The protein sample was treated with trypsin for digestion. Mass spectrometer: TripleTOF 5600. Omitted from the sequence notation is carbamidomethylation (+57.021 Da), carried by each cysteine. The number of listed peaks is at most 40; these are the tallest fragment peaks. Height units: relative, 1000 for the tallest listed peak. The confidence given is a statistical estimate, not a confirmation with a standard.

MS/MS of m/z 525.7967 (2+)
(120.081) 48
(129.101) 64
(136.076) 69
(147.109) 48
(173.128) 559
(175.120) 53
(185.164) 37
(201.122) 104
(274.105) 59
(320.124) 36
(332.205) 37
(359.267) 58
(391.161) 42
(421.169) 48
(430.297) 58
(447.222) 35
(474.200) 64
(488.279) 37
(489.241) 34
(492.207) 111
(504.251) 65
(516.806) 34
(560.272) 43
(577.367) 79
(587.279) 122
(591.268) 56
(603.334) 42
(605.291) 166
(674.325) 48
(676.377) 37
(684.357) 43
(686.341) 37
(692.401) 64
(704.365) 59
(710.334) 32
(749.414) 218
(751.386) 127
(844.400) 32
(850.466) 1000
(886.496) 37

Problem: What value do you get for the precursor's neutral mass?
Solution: First m/z − 1.00728, then × 2: 1049.579 Da.

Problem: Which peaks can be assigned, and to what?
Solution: 359.267 [y3], 430.297 [y4], 577.367 [y5], 692.401 [y6], 749.414 [y7], 850.466 [y8], 201.122 [b2], 129.101 [y1-H2O], 674.325 [b7-H2O], 173.128 [a2], 320.124 [internal GDF], 391.161 [internal GDFA], 421.169 [internal TGDF], 447.222 [internal DFAL], 120.081 [imm F]

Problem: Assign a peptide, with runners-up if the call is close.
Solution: SITGDFALVK (prob. 0.99)

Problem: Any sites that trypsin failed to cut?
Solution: The peptide contains none.

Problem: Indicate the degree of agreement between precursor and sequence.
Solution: The m/z should be 525.7951 in theory, so the error is +3.0 ppm.

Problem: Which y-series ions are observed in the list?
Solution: y3, y4, y5, y6, y7 and y8.

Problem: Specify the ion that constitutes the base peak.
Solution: The m/z 850.466 peak is y8, meaning the last 8 residues (TGDFALVK), charge 1+.